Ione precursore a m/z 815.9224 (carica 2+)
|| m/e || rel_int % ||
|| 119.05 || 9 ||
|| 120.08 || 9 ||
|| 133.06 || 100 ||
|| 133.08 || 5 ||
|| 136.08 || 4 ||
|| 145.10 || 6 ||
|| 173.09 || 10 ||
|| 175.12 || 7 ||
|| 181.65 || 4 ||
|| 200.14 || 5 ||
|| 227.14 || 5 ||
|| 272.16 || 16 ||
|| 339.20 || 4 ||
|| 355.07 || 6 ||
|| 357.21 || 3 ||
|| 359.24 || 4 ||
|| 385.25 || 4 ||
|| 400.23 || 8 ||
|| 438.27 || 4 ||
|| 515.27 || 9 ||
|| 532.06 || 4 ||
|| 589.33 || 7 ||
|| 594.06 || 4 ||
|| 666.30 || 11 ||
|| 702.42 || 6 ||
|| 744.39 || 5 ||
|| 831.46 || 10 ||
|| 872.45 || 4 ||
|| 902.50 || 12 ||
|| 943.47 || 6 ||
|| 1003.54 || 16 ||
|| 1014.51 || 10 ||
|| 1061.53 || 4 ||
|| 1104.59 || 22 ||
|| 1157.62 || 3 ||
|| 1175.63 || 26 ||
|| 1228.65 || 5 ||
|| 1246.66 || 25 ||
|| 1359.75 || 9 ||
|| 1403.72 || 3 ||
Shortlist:
#1 NLFELAAQC(cam)LAPGAR - very likely, 90%
Modified residues: carbamidomethylation on C9; Monoisotopic mass: 1629.8297 Da; Matched intensity: 14%; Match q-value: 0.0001; Measured neutral mass: 1629.830 Da; Residues the ladder does not order: N1-L2, F3-L5, C9-A11, P12-A14
Matched peaks: 175.12 = y1; 400.23 = y4; 744.39 = y7; 872.45 = y8; 943.47 = y9; 1014.51 = y10; 1403.72 = y13; 200.14 = a2; 120.08 = Imm-F
Likely interfering peptide: TAVLAATTAELTEALR/2 at m/z 815.95, with 173.09 = b2; 272.16 = b3; 359.24 = y3; 385.25 = b4; 589.33 = y5; 702.42 = y6; 831.46 = y7; 902.50 = y8; 1003.54 = y9; 1104.59 = y10; 1175.63 = y11; 1246.66 = y12; 1359.75 = y13

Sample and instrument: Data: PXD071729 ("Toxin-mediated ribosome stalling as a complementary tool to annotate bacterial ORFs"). This one is from Mycobacterium tuberculosis H37Rv. The digest was prepared with trypsin. Instrument for these spectra: Orbitrap Eclipse.